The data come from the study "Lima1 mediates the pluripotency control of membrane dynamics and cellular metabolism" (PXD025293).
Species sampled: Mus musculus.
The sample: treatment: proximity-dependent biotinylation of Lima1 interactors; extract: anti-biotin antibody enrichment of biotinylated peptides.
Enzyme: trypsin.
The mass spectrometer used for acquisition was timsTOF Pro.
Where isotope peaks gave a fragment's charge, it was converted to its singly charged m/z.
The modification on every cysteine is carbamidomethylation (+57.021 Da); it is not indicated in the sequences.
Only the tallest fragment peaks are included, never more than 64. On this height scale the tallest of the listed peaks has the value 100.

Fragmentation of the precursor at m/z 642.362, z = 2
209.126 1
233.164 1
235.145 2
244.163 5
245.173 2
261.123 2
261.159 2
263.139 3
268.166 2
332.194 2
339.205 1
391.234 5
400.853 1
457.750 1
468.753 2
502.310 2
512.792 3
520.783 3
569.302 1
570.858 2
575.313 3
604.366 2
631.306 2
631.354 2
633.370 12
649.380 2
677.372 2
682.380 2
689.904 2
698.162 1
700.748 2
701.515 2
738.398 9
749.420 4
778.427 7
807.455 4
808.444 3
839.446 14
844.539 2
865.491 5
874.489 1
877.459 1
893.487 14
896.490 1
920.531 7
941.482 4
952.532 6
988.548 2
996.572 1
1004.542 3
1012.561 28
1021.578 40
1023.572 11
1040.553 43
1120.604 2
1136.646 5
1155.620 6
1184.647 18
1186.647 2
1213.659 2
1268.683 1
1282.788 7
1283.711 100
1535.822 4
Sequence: VYTIRPYFPK - 99%
Modified residues: none
Calculated monoisotopic mass: 1282.7074 Da
Intensity explained: 67%
Backbone bonds with an ion: 8 of 9
Species: Mus musculus
Peaks accounted for: 235.15 is a2, 244.16 is y2, 263.14 is b2, 391.23 is y3, 520.78 is b8^2, 569.30 is b9^2, 633.37 is b5, 807.46 is y6, 865.49 is a7, 893.49 is b7, 920.53 is y7, 1004.54 is y8-NH3, 1012.56 is a8, 1021.58 is y8, 1040.55 is b8, 1184.65 is y9, 1283.71 is parent